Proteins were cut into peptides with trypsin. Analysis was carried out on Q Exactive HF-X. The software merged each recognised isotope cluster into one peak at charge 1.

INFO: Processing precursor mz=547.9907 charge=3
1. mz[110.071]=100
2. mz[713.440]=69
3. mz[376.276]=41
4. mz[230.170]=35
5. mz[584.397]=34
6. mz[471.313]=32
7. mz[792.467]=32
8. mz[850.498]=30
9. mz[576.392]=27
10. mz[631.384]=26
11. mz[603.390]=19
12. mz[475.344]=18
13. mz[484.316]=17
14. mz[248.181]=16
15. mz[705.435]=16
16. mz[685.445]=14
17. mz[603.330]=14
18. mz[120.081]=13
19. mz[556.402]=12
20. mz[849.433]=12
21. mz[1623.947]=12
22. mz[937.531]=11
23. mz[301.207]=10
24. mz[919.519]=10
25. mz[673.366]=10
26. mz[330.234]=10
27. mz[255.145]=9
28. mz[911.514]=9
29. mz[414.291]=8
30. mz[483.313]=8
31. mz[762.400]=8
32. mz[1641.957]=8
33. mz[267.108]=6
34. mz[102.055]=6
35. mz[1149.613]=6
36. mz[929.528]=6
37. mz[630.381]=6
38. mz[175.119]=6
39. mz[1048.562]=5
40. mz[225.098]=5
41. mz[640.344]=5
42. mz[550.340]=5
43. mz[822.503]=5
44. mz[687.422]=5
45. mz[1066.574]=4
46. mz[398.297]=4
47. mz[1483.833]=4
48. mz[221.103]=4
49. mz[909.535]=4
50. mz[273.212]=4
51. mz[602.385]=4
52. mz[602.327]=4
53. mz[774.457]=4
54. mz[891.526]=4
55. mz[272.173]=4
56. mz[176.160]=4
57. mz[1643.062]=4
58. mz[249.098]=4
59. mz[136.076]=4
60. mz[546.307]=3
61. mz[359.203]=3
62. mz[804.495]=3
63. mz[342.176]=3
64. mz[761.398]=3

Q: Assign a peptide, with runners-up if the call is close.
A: [TMT6plex]-ALGLEHSETVK[TMT6plex] - 99%

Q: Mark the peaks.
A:
376.276  y1
475.344  y2
576.392  y3
705.435  y4
792.467  y5
929.528  y6
301.207  b1
414.291  b2
471.313  b3
584.397  b4
713.440  b5
850.498  b6
937.531  b7
1066.574  b8
687.422  y4-H2O
774.457  y5-H2O
911.514  y6-H2O
919.519  b7-H2O
1048.562  b8-H2O
1149.613  b9-H2O
273.212  a1
556.402  a4
685.445  a5
822.503  a6
909.535  a7
1641.957  prec
225.098  internal-HS
249.098  internal-EH-H2O
267.108  internal-EH
102.055  immonium E
110.071  immonium H
230.170  intact tag

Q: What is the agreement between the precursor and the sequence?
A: The calculated m/z equals 547.9907; accordingly, the error equals 0.0 ppm.

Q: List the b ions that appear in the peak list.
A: b1, b2, b3, b4, b5, b6, b7 and b8.

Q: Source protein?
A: Thioredoxin domain-containing protein 5 (TXNDC5, Q8NBS9), residues 231 to 241.

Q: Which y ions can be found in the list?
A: y1, y2, y3, y4, y5 and y6.